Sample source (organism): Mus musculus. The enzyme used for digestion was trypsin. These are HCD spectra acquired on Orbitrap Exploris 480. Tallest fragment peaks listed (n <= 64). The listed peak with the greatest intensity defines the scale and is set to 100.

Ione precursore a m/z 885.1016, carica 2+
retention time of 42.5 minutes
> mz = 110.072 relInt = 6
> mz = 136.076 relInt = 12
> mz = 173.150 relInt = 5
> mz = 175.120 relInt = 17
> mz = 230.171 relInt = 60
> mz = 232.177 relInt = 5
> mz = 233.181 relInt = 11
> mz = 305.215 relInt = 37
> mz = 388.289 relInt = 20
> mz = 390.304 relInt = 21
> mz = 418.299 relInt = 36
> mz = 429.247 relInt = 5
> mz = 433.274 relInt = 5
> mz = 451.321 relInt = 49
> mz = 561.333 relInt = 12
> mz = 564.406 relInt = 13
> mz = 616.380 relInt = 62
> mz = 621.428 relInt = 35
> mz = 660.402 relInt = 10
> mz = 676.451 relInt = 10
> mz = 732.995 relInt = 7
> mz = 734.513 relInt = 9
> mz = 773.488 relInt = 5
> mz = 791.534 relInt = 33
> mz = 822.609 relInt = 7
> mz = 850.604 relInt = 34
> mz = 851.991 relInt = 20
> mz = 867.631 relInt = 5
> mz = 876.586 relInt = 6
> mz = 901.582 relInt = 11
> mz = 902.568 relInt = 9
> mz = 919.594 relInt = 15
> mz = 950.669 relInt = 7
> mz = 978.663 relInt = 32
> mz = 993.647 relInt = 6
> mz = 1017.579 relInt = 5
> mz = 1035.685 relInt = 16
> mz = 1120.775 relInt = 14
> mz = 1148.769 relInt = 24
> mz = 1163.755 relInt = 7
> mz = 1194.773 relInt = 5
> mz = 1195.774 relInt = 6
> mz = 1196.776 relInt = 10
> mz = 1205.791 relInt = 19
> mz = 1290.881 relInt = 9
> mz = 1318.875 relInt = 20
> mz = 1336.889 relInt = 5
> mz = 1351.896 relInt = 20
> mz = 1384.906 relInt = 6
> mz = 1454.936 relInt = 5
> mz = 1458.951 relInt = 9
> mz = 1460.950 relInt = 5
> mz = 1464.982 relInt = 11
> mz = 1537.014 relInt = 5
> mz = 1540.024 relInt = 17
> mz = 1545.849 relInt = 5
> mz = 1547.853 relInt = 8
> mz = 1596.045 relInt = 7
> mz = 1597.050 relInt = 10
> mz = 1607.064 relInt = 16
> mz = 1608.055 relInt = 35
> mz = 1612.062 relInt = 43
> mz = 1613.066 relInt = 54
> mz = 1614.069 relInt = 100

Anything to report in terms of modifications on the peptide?
Yes, it is modified: a TMTpro tag on the N-terminus, a TMTpro tag on K2 and a TMTpro tag on K8.

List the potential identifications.
[+304.2071]-IK[+304.2071]QGLGLK[+304.2071] [confident]

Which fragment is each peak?
305.22 = intact tag, 390.30 = a1, 418.30 = b1, 451.32 = y1, 564.41 = y2, 621.43 = y3, 676.45 = y7(2+), 734.51 = y4, 791.53 = y5, 822.61 = a2, 850.60 = b2, 876.59 = parent-17(2+), 902.57 = y6-17, 919.59 = y6, 950.67 = a3, 978.66 = b3, 1035.69 = b4, 1120.78 = a5, 1148.77 = b5, 1205.79 = b6, 1290.88 = a7, 1318.88 = b7, 1351.90 = y7

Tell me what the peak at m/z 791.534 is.
That's y5 at m/z 791.534, in other words the last 5 residues (GLGLK), charge 1+.

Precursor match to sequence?
Calculated m/z: 885.0951; error: +7.4 ppm.

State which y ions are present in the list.
y1, y2, y3, y4, y5, y6 and y7.

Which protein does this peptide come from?
Argininosuccinate synthase (Ass1, P16460), residues 309 to 316.